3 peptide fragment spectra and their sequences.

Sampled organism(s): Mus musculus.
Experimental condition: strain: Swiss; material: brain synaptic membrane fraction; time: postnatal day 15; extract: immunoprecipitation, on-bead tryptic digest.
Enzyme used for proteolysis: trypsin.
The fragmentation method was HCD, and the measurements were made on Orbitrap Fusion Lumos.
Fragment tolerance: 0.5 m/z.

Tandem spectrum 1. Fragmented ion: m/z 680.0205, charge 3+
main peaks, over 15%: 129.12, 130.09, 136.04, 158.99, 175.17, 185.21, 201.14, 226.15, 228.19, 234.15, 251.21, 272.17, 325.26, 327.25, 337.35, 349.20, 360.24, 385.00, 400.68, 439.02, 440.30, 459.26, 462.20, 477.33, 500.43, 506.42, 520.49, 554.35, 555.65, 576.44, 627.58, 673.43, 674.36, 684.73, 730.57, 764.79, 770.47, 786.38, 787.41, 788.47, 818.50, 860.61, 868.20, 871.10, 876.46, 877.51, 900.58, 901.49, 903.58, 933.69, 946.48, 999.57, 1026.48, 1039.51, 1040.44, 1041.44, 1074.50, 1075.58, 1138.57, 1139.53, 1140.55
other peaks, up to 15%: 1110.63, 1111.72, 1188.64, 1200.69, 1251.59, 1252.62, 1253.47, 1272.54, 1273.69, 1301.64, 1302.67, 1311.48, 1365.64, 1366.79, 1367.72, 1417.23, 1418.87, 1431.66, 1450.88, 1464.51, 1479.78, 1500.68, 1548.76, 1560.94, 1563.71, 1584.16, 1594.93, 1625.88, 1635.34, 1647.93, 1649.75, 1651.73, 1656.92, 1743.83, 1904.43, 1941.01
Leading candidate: MGVGRLDM(+15.99)YVLNPVKDSK - 90%; M(+15.99)GVGRLDMYVLNPVKDSK - 10%
Same sequence; the site is what is uncertain.
Molecular formula: C88H148N24O27S2
Matched intensity: 47%
From protein: Microtubule-associated protein 1A (Map1a, Q9QYR6)
Species: Mus musculus
Peak annotations, taking the likeliest candidate: 129.12 [y1-H2O]; 136.04 [imm Y]; 175.17 [y3++]; 234.15 [y2]; 251.21 [b5++]; 327.25 [b4-H2O]; 337.35 [y6++]; 349.20 [y3]; 439.02 [b8++]; 459.26 [y4-H2O]; 477.33 [y4]; 500.43 [y9++]; 520.49 [b9++]; 576.44 [y5]; 673.43 [y6]; 674.36 [y6 isotope]; 770.47 [y7-NH3]; 787.41 [y7]; 876.46 [b8]; 877.51 [b8 isotope]; 900.58 [y8]; 946.48 [b17++]; 999.57 [y9]; 1039.51 [b9]; 1138.57 [b10]; 1251.59 [b11]; 1252.62 [b11 isotope]; 1365.64 [b12]

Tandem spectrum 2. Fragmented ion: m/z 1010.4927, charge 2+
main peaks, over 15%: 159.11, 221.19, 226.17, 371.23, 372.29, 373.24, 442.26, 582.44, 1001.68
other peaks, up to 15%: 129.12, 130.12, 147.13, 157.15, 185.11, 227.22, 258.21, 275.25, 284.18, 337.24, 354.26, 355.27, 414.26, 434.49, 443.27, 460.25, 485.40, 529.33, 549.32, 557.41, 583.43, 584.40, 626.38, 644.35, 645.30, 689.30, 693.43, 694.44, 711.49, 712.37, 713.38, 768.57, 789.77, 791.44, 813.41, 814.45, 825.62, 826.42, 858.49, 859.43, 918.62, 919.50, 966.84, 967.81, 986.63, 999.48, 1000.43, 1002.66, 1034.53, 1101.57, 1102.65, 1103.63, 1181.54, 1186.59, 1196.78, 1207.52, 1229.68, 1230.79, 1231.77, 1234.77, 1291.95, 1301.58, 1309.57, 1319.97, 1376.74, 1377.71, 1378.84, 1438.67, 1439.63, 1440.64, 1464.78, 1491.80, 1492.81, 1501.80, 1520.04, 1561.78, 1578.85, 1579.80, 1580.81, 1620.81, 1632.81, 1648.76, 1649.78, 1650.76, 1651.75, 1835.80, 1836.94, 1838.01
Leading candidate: SPWASDFKDFQEPLPQK - 99%
Molecular formula: C94H134N22O28
Matched intensity: 69%
From protein: Microtubule-associated protein 1A (Map1a, Q9QYR6)
Species: Mus musculus
Peak annotations: 129.12 [y1-H2O]; 147.13 [y1]; 157.15 [a2]; 159.11 [imm W]; 185.11 [b2]; 258.21 [y2-NH3]; 275.25 [y2]; 354.26 [y3-H2O]; 355.27 [y3-NH3]; 371.23 [b3]; 372.29 [y3]; 373.24 [y3 isotope]; 414.26 [a4]; 442.26 [b4]; 443.27 [b4 isotope]; 485.40 [y4]; 529.33 [b5]; 582.44 [y5]; 583.43 [y5 isotope]; 626.38 [b6-H2O]; 644.35 [b6]; 645.30 [b6 isotope]; 693.43 [y6-H2O]; 711.49 [y6]; 791.44 [b7]; 825.62 [y14++]; 918.62 [y15++]; 919.50 [b8]; 986.63 [y8]; 1001.68 [p-H2O++]; 1034.53 [b9]; 1101.57 [y9]; 1102.65 [y9 isotope]; 1181.54 [b10]; 1229.68 [y10]; 1230.79 [y10 isotope]; 1309.57 [b11]; 1376.74 [y11]; 1377.71 [y11 isotope]; 1438.67 [b12]; 1439.63 [b12 isotope]; 1491.80 [y12]; 1492.81 [y12 isotope]; 1561.78 [y13-NH3]; 1578.85 [y13]; 1579.80 [y13 isotope]; 1620.81 [a14]; 1632.81 [y14-NH3]; 1648.76 [b14]; 1649.78 [y14]; 1650.76 [y14 isotope]; 1835.80 [y15]

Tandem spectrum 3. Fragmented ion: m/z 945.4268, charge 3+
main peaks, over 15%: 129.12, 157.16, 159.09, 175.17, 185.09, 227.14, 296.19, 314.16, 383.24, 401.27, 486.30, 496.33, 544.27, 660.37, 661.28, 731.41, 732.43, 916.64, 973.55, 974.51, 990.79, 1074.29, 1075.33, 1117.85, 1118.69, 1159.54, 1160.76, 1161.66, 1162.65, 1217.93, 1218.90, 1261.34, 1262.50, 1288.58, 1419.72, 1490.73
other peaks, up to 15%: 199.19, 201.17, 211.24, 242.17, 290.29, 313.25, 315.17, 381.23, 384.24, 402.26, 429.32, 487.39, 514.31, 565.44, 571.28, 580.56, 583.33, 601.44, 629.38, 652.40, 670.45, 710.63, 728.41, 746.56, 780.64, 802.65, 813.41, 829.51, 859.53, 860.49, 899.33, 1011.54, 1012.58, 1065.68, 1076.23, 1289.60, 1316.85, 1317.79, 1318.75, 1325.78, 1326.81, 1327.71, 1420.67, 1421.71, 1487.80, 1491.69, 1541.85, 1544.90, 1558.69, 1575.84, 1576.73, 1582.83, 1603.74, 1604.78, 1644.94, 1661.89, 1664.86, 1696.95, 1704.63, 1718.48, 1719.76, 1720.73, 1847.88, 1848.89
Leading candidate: SPESLSSPAMEDLAMEWGGKAPGSEDR - 99%
Molecular formula: C118H184N32O45S2
Matched intensity: 60%
From protein: Microtubule-associated protein 1A (Map1a, Q9QYR6)
Species: Mus musculus
Peak annotations: 157.16 [a2 or y1-H2O]; 159.09 [imm W]; 175.17 [y1]; 185.09 [b2]; 290.29 [y2]; 296.19 [b3-H2O]; 314.16 [b3]; 383.24 [b4-H2O]; 384.24 [b4-H2O isotope]; 401.27 [b4]; 486.30 [a5]; 496.33 [b5-H2O]; 514.31 [b5]; 580.56 [y11++]; 583.33 [b6-H2O]; 601.44 [b6]; 660.37 [y6]; 661.28 [y6 isotope]; 670.45 [b7-H2O]; 710.63 [y13++]; 731.41 [y7]; 732.43 [y7 isotope]; 802.65 [y15++]; 829.51 [b16-H2O++]; 859.53 [y8]; 916.64 [y9 or y26+++]; 973.55 [y10]; 974.51 [y10 isotope]; 1074.29 [y20++]; 1117.85 [y21++]; 1159.54 [y11]; 1160.76 [y22++]; 1217.93 [y23++]; 1261.34 [y24++]; 1288.58 [y12]; 1289.60 [y12 isotope]; 1316.85 [y25-H2O++]; 1325.78 [y25++]; 1419.72 [y13]; 1420.67 [y13 isotope]; 1490.73 [y14]; 1491.69 [y14 isotope]; 1603.74 [y15]; 1604.78 [y15 isotope]; 1847.88 [y17]; 1848.89 [y17 isotope]